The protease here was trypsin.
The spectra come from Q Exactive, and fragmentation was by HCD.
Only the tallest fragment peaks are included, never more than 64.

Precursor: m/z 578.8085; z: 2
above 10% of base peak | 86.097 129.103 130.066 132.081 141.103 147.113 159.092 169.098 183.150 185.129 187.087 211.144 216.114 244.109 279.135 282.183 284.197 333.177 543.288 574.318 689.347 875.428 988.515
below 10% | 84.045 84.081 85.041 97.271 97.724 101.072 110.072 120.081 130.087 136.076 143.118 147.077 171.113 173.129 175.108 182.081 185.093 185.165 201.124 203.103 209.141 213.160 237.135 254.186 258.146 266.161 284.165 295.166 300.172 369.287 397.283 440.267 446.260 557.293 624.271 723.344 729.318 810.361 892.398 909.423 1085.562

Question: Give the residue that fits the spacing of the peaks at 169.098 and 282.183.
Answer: The residue mass of leucine or isoleucine (L/I) is 113.084, which matches the gap of 113.085.

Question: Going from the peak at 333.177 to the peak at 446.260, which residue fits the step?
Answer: The residue matching the gap of 113.083 is leucine or isoleucine (L/I), residue mass 113.084.

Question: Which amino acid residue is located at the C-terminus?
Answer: Lysine, written K.

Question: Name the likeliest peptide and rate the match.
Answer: APIWDQLGEK [0.99]

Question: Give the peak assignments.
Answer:
147.113 y1
333.177 y3
446.260 y4
574.318 y5
689.347 y6
875.428 y7
988.515 y8
1085.562 y9
543.288 y9^2+
169.098 b2
282.183 b3
129.103 y1-H2O
130.087 y1-NH3
258.146 y2-H2O
557.293 y5-NH3
141.103 a2
254.186 a3
143.118 internal LG-CO
171.113 internal LG
183.150 internal PI-CO
211.144 internal PI
300.172 internal IW
84.045 imm(E-H2O)
84.081 imm(K-NH3)
86.097 imm(L/I)
101.072 imm(Q)
159.092 imm(W)

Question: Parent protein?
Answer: Protein disulfide-isomerase (NEMVEDRAFT_v1g118540, A7SHH5), residues 401 to 410.

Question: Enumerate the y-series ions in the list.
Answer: y1, y3, y4, y5, y6, y7, y8 and y9.